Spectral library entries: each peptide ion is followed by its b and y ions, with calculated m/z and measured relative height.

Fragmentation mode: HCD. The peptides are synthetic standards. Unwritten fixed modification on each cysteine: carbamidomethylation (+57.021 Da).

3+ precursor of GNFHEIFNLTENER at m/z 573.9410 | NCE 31
172.072 3 b2
175.119 8 y1
274.127 1 y4++
304.162 2 y2
324.651 4 y5++
381.193 1 y6++
418.204 23 y3
456.199 6 b4
480.222 3 b8++
536.764 3 b9++
547.247 61 y4
585.242 20 b5
587.288 2 b10++
648.295 100 y5
698.326 28 b6
761.379 22 y6
845.394 15 b7
875.422 11 y7
959.437 26 b8
1022.490 1 y8
1072.521 4 b9

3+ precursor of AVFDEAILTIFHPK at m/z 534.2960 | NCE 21
171.113 22 b2
244.166 3 y2
371.716 1 y6++
381.224 2 y3
428.258 2 y7++
528.293 5 y4
584.840 3 y10++
633.288 1 b6
641.377 3 y5
642.353 8 y11++
715.888 100 y12++
742.425 6 y6
746.372 2 b7
765.422 2 y13++
855.509 5 y7
968.593 1 y8

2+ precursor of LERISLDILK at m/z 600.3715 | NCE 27
147.113 75 y1
260.197 50 y2
373.281 50 y3
827.462 100 b7
940.546 75 b8
1053.630 75 b9

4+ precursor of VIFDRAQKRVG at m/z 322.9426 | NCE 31
175.108 3 y2
329.703 1 y6++
331.209 8 y3
359.537 2 y9+++
405.244 3 b10+++
407.754 42 y7++
459.304 12 y4
465.267 64 y8++
538.802 100 y9++
587.362 8 y5
658.399 20 y6

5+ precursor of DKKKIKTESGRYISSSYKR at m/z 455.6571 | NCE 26
175.119 13 y1
233.642 17 y3++
244.129 17 b2
250.663 7 b4++
277.158 13 y4++
303.214 30 y2
307.205 10 b5++
320.674 7 y5++
364.190 7 y6++
371.253 50 b6++
424.586 13 b11+++
435.230 50 y11+++
466.277 30 y3
478.244 17 y12+++
486.298 10 b8++
500.319 3 b4
502.264 13 y8++
511.927 100 y13+++
516.635 10 b13+++
553.309 13 y4
554.625 37 y14+++
574.656 20 b15+++
592.320 20 y15+++
603.667 17 b16+++
613.403 7 b5
635.018 23 y16+++
640.341 7 y5
652.341 23 y11++
716.863 10 y12++
727.373 3 y6
767.386 10 y13++

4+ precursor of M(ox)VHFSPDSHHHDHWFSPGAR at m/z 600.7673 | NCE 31
175.119 12 y1
200.619 11 y4++
244.135 4 y5++
247.111 2 b2
303.178 3 y3
384.170 16 b3
400.230 61 y4
410.709 3 y7++
449.543 6 y11+++
479.238 12 y8++
487.262 89 y5
495.229 3 y12+++
524.240 24 y13+++
527.553 11 b13+++
531.238 8 b4
589.580 11 b14+++
594.933 15 y15+++
596.254 18 b10++
605.281 20 y10++
618.270 16 b5
623.944 14 y16+++
634.331 100 y6
638.602 3 b15+++
667.613 3 b16+++
672.966 3 y17+++
673.810 24 y11++
718.653 14 y18+++
722.297 21 b12++
785.856 3 y13++
790.826 40 b13++
820.410 25 y7
830.350 18 b7
891.896 8 y15++
917.382 3 b8
935.412 10 y16++
957.469 9 y8
1008.946 3 y17++
1054.441 7 b9
1072.496 3 y9
1209.555 3 y10

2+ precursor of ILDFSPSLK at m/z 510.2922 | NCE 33
147.113 18 y1
227.175 17 b2
260.197 12 y2
342.202 8 b3
347.229 4 y3
444.282 53 y4
531.314 21 y5
678.382 27 y6
793.409 100 y7
906.493 43 y8

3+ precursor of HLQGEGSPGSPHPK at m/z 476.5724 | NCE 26
239.642 1 y4++
244.166 11 y2
251.150 6 b2
283.140 5 b5++
311.651 4 b6++
355.167 6 b7++
360.195 100 y7++
379.209 4 b3
403.711 4 y8++
432.222 1 y9++
436.230 5 b4
478.277 10 y4
565.273 11 b5
592.776 3 b12++
709.326 37 b7
719.383 51 y7
863.437 3 y9

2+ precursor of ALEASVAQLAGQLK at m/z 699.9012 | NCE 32
147.113 7 y1
185.128 55 b2
260.197 11 y2
314.171 35 b3
385.208 11 b4
388.255 5 y3
445.277 35 y4
472.240 6 b5
516.314 34 y5
543.319 2 y11++
571.309 3 b6
629.398 27 y6
642.346 3 b7
757.457 28 y7
770.404 2 b8
828.494 100 y8
883.488 3 b9
927.562 34 y9
954.525 1 b10
1014.594 57 y10
1085.631 39 y11
1214.674 26 y12